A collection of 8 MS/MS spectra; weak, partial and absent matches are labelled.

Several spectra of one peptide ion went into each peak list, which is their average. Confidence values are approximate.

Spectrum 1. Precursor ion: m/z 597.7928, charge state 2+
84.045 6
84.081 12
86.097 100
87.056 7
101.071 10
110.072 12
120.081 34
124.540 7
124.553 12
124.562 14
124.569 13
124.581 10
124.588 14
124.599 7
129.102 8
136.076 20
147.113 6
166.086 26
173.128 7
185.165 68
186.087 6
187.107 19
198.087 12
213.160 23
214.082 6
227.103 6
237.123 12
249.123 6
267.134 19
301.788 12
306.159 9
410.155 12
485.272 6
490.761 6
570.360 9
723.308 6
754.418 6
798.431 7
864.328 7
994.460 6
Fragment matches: 306.159 = y(2) | 723.308 = y(6) | 994.460 = y(9) | 173.128 = a(2) | 86.097 = imm. L/I | 87.056 = imm. N
Candidate: ISSALNSTDMR (90%)
Chemical formula: C47H83N15O19S

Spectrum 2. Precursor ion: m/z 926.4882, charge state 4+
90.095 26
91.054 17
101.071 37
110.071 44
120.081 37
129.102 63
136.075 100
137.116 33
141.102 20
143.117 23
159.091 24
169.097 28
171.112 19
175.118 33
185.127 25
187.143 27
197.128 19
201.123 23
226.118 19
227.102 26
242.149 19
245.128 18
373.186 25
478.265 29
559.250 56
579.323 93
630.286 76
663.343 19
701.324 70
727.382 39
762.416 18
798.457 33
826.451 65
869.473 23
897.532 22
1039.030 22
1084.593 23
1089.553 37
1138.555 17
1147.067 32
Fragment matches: 175.118 = y(1) | 579.323 = y(5) | 1039.030 = y(18)++ | 1089.553 = y(19)++ | 1147.067 = y(20)++ | 727.382 = b(7) | 826.451 = b(8) | 1138.555 = y(20)-NH3++ | 798.457 = a(8) | 101.071 = imm. Q | 120.081 = imm. F
Candidate: IRQNASGVVTGLTIDTGNNQQVLFTRQPDGSFIR (60%)

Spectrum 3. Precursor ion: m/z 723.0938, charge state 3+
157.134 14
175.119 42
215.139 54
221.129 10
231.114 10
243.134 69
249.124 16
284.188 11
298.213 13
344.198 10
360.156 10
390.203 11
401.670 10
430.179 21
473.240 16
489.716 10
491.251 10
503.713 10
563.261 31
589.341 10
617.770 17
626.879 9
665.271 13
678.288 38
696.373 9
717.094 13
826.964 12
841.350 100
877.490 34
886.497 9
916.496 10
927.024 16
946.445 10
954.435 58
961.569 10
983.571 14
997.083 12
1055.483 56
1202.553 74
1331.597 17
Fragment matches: 175.119 = y(1) | 298.213 = b(3) | 626.879 = b(13)++ | 961.569 = b(20)++ | 997.083 = b(21)++ | 826.964 = y(17)-NH3++ | 877.490 = y(18)-NH3++ | 927.024 = y(19)-NH3++ | 983.571 = y(20)-NH3++ | 157.134 = a(2) | 717.094 = prec-H2O+++
Candidate: IALVTGASRGIGRAIAETLAAR (60%)

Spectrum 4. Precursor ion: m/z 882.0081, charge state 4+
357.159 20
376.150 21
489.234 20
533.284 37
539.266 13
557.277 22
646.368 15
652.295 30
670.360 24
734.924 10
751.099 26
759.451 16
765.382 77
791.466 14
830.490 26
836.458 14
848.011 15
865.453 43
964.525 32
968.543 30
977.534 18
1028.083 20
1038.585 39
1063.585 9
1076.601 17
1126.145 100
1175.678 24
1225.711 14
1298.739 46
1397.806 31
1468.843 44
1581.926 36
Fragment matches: 533.284 = y(5) | 646.368 = y(6) | 759.451 = y(7) | 830.490 = y(8) | 1038.585 = y(10) | 1298.739 = y(12) | 1397.806 = y(13) | 1468.843 = y(14) | 734.924 = y(14)++ | 1581.926 = y(15) | 791.466 = y(15)++ | 848.011 = y(16)++ | 1028.083 = y(19)++ | 1126.145 = y(21)++ | 751.099 = y(21)+++ | 977.534 = b(8) | 1076.601 = b(9) | 1175.678 = b(10) | 357.159 = int PVC(+57.02) | 376.150 = int PDY | 489.234 = int PDYL | 557.277 = int PVC(+57.02)SL | 652.295 = int PDYLY | 670.360 = int PVC(+57.02)SLI | 765.382 = int PDYLYL
Candidate: IVPDYLYLVVVPVC(+57.02)SLILAVFLAHALIGPFGR (90%)
Chemical formula: C172H270N38O39S

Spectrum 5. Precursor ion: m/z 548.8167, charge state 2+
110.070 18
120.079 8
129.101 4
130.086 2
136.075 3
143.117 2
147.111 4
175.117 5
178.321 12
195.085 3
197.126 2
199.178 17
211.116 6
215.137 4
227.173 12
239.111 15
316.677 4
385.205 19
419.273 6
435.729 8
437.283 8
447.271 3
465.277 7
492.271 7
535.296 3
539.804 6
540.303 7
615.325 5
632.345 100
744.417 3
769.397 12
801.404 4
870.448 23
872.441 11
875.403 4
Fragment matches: 175.117 = y(1) | 535.296 = y(4) | 632.345 = y(5) | 316.677 = y(5)++ | 769.397 = y(6) | 385.205 = y(6)++ | 870.448 = y(7) | 435.729 = y(7)++ | 492.271 = y(8)++ | 227.173 = b(2) | 465.277 = b(4) | 615.325 = y(5)-NH3 | 447.271 = b(4)-H2O | 199.178 = a(2) | 437.283 = a(4) | 539.804 = prec-H2O++ | 540.303 = prec-NH3++ | 197.126 = int PV | 211.116 = int TH-CO | 215.137 = int LT | 239.111 = int TH | 110.070 = imm. H | 120.079 = imm. F
Candidate: ILTHPVFNR (99%)
Chemical formula: C51H81N15O12

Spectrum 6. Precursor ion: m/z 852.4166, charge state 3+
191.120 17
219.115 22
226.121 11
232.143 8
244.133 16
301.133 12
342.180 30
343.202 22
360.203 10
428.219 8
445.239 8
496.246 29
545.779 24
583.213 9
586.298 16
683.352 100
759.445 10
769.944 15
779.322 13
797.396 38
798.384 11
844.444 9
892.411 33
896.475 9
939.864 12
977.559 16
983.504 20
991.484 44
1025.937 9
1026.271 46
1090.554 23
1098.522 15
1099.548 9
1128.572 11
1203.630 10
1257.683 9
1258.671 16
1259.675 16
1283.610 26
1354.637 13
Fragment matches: 1258.671 = y(10) | 301.133 = b(2) | 1259.675 = y(10) isotope
Candidate: HYTGTPVEHFQPFVLFTN(+0.98)YTR (60%)

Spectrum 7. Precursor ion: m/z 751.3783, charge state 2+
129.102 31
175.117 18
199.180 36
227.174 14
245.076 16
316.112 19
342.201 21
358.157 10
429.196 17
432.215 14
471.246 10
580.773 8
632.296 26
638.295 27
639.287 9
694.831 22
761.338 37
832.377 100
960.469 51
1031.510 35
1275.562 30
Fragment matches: 175.117 = y(1) | 432.215 = y(3) | 632.296 = y(5) | 761.338 = y(6) | 832.377 = y(7) | 960.469 = y(8) | 1031.510 = y(9) | 580.773 = y(10)++ | 1275.562 = y(11) | 638.295 = y(11)++ | 694.831 = y(12)++ | 227.174 = b(2) | 342.201 = b(3) | 471.246 = b(4) | 199.180 = a(2) | 245.076 = int DE | 316.112 = int DEA | 358.157 = int LDE | 429.196 = int LDEA
Candidate: ILDEAKAEAEQER (99%)
Chemical formula: C62H104N18O25

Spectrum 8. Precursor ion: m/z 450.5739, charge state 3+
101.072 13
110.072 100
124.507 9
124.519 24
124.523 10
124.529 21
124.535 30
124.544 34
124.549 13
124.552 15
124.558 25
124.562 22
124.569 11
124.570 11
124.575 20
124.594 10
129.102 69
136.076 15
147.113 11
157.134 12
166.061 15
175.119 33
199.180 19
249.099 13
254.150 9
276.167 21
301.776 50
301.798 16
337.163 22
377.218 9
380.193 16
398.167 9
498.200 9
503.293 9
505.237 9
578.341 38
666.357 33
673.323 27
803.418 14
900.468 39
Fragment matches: 175.119 = y(1) | 503.293 = y(4) | 666.357 = y(5) | 803.418 = y(6) | 900.468 = y(7) | 157.134 = a(2) | 337.163 = int AQH | 101.072 = imm. Q | 110.072 = imm. H | 136.076 = imm. Y
Candidate: IAQHPHYNTIR (99%)
Chemical formula: C60H92N20O16

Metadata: In terms of species, the sample is from Escherichia coli. The method of fragmentation was HCD.